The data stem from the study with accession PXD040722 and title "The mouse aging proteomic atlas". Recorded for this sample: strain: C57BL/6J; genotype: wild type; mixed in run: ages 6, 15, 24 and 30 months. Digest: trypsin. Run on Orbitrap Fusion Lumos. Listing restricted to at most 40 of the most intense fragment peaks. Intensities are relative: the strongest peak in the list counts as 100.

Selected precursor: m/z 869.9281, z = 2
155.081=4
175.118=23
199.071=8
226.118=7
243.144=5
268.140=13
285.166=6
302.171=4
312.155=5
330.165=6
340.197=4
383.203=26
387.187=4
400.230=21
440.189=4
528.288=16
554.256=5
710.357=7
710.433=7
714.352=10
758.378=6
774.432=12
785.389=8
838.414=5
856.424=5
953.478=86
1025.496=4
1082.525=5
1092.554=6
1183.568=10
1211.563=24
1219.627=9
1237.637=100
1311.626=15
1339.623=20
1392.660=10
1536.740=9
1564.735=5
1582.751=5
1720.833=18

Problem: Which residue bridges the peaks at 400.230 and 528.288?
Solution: A residue mass of 128.059, that of glutamine (Q), matches the observed gap of 128.058.

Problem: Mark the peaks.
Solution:
mz,ion
155.081,internal PG
175.118,y1
199.071,b2-H2O
226.118,internal QP
285.166,y3-H2O
302.171,a3
312.155,b3-H2O
330.165,b3
383.203,y4-NH3
387.187,b4
400.230,y4
528.288,y5
554.256,internal PAAGEQ
714.352,y7
785.389,y8
838.414,y9-H2O
856.424,y9
953.478,y10
1025.496,b10
1082.525,b11
1092.554,y11-NH3
1183.568,a12
1211.563,b12
1219.627,y12-H2O
1237.637,y12
1311.626,a13
1339.623,b13
1392.660,y14-NH3
1536.740,a16
1564.735,b16

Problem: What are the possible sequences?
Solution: [+42.0106]-SSLGDQRPAAGEQPGAR (confidence 99%)